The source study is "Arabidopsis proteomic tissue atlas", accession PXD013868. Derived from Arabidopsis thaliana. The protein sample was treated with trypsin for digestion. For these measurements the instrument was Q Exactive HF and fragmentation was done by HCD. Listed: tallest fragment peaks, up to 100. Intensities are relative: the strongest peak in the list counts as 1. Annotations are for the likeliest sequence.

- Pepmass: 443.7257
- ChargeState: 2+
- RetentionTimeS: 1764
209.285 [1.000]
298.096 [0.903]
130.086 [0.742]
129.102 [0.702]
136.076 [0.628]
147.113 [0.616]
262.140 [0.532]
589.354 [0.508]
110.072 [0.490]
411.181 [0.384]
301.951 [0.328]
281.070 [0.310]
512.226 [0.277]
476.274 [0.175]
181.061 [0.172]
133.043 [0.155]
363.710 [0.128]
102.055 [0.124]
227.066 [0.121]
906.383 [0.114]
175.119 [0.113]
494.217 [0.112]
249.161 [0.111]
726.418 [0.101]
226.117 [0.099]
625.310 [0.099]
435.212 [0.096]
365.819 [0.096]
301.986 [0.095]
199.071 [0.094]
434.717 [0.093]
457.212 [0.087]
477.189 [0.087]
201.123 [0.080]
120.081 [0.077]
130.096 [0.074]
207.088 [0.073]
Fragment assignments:
- 147.113: y_1
- 262.140: y_2
- 476.274: y_4
- 589.354: y_5
- 726.418: y_6
- 363.710: y_6(2+)
- 298.096: b_2
- 411.181: b_3
- 512.226: b_4
- 625.310: b_5
- 129.102: y_1-H2O
- 130.086: y_1-NH3
- 494.217: b_4-H2O
- 133.043: a_1
- 434.717: p-H2O(2+)
- 435.212: p-NH3(2+)
- 110.072: imm. H
Ranked matches:
- C(+57.02)HLTIDK - 99%
Share of listed intensity explained: 61% | Bonds covered: 6 of 6